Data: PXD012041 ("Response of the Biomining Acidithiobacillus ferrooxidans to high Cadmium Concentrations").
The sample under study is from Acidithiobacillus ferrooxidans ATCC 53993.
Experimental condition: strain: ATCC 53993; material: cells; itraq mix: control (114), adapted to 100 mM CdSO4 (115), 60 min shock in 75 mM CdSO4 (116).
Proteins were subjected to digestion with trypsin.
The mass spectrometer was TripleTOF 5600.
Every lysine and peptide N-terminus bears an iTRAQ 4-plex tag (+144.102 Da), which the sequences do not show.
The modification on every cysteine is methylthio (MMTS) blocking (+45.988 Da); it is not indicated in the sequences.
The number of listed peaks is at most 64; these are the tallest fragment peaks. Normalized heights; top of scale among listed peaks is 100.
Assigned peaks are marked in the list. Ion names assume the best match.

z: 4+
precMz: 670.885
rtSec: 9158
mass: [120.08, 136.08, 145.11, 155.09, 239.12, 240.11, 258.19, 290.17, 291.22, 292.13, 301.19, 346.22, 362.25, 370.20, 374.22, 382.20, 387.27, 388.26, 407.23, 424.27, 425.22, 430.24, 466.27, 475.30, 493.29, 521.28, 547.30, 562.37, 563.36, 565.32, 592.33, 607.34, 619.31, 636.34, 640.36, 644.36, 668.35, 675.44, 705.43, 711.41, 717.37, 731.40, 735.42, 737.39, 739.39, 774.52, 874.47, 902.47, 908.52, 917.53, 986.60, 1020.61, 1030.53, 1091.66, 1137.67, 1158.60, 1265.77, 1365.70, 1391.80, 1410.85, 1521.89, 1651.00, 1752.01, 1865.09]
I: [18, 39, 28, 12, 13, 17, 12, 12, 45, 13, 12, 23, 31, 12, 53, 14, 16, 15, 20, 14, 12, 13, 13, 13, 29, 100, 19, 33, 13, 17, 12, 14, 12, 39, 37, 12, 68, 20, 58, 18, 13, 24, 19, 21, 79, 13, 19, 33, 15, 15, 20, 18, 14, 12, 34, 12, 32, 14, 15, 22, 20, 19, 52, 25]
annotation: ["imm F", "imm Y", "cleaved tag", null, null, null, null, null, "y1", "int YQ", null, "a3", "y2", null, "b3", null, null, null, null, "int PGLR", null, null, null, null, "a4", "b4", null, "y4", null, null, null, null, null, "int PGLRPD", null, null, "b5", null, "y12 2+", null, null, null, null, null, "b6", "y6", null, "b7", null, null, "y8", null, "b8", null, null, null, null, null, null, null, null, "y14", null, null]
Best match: TGAFFAYQQIPGLRPDVLSLAK, 0.99
Mods: only the fixed ones; Chemical formula: C120[13C]6H198N30[15N]2O32; Monoisotopic mass: 2679.4992 Da; Cleavages seen: 12 of 21; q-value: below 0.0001; From protein: Acetylornithine aminotransferase (argD, A0A2W1K789); Position in protein: 222-243; Stretches of unproven order: T1-A3, Q9-I10, P11-R14, P15-D16, V17-L18, S19-L20